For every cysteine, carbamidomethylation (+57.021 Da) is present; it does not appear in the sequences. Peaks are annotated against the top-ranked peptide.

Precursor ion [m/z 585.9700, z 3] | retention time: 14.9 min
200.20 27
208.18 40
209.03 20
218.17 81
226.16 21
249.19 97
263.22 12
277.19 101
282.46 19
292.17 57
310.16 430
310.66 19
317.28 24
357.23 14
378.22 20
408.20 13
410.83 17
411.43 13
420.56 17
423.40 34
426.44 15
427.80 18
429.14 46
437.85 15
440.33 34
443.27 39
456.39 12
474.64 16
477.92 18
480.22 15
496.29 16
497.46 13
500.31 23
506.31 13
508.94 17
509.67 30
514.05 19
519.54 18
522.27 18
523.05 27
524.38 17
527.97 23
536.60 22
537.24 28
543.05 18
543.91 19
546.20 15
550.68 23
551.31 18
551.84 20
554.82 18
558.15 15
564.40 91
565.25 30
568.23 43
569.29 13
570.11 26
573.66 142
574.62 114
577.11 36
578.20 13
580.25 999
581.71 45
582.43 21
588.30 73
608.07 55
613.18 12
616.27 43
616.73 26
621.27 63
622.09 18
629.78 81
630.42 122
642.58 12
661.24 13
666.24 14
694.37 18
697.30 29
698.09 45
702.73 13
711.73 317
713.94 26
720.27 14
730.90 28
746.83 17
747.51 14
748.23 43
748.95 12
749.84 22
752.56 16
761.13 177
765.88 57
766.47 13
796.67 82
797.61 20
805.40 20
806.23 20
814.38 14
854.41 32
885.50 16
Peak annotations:
580.25,precursor-H2O 3+
711.73,b12-H2O 2+
761.13,b13-H2O 2+
573.66,b10-H2O 2+
796.67,b14-H2O 2+
218.17,y2
581.71,b5
Likeliest peptide: QPAQRPSHCTIYVAK
Confidence: firm, 99%
Close rivals: nothing close
Calculated monoisotopic mass: 1754.8886 Da; Precursor mass error: -0.3 ppm; Bond coverage: 2 of 14; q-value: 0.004; Protein: Leucine--tRNA ligase, cytoplasmic (Lars1, Q8BMJ2); Location: 930-944; Organism: Mus musculus; Observed mass: 1754.888 Da; Residues whose order the peaks leave open: Q1-R5, P6-V13, A14-K15

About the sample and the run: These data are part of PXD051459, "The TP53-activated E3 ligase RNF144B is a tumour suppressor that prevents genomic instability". Species: Mus musculus. Sample conditions: material: oncogene-expressing (E1A, HRas G12V) mouse embryonic fibroblasts; genotype: Rnf144b knockdown (shRNA); medium: DMEM with 10% FBS. The digestion used trypsin. Spectra from Orbitrap Eclipse, fragmentation method HCD. Fragments were measured at unit resolution, so match them within 0.5 m/z.